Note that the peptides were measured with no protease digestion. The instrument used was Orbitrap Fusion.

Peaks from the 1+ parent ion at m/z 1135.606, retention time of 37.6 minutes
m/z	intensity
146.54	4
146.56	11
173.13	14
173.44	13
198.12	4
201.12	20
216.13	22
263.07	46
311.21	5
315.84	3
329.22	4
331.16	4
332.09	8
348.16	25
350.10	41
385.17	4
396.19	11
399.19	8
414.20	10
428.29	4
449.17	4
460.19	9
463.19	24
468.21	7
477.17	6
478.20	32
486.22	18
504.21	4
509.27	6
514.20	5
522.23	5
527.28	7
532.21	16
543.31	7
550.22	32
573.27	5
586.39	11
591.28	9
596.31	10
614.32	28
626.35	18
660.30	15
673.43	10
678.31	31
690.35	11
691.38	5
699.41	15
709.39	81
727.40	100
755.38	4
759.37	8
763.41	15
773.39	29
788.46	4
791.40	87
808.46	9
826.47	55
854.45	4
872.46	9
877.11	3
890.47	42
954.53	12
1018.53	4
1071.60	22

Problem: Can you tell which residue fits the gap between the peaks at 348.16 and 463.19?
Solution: The residue matching the gap of 115.03 is aspartate (D), residue mass 115.03.

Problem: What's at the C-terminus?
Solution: Valine (V)

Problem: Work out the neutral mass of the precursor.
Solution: Multiplying (m/z − 1.00728) by 1 gives a neutral mass of 1134.599 Da.

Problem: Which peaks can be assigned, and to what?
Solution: b7-64 = 727.40; b7 = 791.40; b8-64 = 826.47; b8 = 890.47; int(M[Oxidation]DS) = 350.10; b5 = 550.22; int(M[Oxidation]DSK) = 478.20; b6 = 678.31; b7-18 = 773.39; b6-64 = 614.32; b3 = 348.16; b4 = 463.19; p-64 = 1071.60; b2 = 201.12; b5-64 = 486.22; b5-18 = 532.21; b6-18 = 660.30; a7 = 763.41; a2 = 173.13; b9-64 = 954.53; y5 = 586.39; y6 = 673.43; b8-18 = 872.46; int(M[Oxidation]DS-18) = 332.09; b4-64 = 399.19; a5 = 522.23; int(SKI-18) = 311.21; int(SKI) = 329.22; int(DSK) = 331.16; y7 = 788.46; b9 = 1018.53; int(SKIV) = 428.29; int(VM[Oxidation]DS) = 449.17

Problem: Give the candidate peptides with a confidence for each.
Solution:
#1 TVM[Oxidation]DSKIVQV, 0.99

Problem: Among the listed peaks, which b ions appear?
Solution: b2, b3, b4, b5, b6, b7, b8 and b9.

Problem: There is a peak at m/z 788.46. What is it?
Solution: You are looking at y7 at m/z 788.46, which corresponds to the last 7 residues (DSKIVQV), charge 1+.

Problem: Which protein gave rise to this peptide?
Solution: Importin subunit alpha-5 (KPNA1, P52294), residues 433 to 442 (not unique: other genes encoding it, 2).